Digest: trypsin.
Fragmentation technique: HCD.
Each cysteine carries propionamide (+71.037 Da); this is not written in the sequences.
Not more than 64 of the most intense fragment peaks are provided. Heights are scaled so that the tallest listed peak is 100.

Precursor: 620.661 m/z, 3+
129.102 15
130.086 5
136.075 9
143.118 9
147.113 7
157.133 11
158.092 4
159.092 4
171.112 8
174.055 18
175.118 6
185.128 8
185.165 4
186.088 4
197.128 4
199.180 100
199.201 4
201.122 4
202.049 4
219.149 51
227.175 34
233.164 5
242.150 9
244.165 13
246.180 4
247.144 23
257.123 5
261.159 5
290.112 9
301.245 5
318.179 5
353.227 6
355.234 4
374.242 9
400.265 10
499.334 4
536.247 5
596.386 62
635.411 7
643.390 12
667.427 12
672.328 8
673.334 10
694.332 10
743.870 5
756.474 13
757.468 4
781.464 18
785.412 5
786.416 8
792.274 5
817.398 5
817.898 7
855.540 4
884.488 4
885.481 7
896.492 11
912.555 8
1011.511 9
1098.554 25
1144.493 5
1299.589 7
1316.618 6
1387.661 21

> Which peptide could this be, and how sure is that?
LIFVAW[+31.9898]SDDNAPVRPK
ID confidence: 90%
Next best: none close

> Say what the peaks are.
147.113 is y1, 244.165 is y2, 400.265 is y3, 499.334 is y4, 596.386 is y5, 667.427 is y6, 781.464 is y7, 896.492 is y8, 1011.511 is y9, 1098.554 is y10, 1316.618 is y11, 1387.661 is y12, 694.332 is y12(2+), 743.870 is y13(2+), 817.398 is y14(2+), 227.175 is b2, 374.242 is b3, 129.102 is y1-H2O, 130.086 is y1-NH3, 1299.589 is y11-NH3, 199.180 is a2, 143.118 is int VA-CO, 158.092 is int NA-CO, 171.112 is int VA, 186.088 is int NA, 197.128 is int PV, 219.149 is int FV-CO, 233.164 is int IF-CO, 247.144 is int FV, 261.159 is int IF, 290.112 is int AW[+31.9898], 318.179 is int FVA, 353.227 is int PVR, 536.247 is int FVAW[+31.9898], 159.092 is imm. W, 817.898 is y14(2+) isotope

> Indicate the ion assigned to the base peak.
The identity of the m/z 199.180 peak is a2: the first 2 residues (LI), charge 1+, minus CO.

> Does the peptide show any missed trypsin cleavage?
None were missed.

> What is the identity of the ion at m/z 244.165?
The ion y2 accounts for m/z 244.165: the last 2 residues (PK), charge 1+.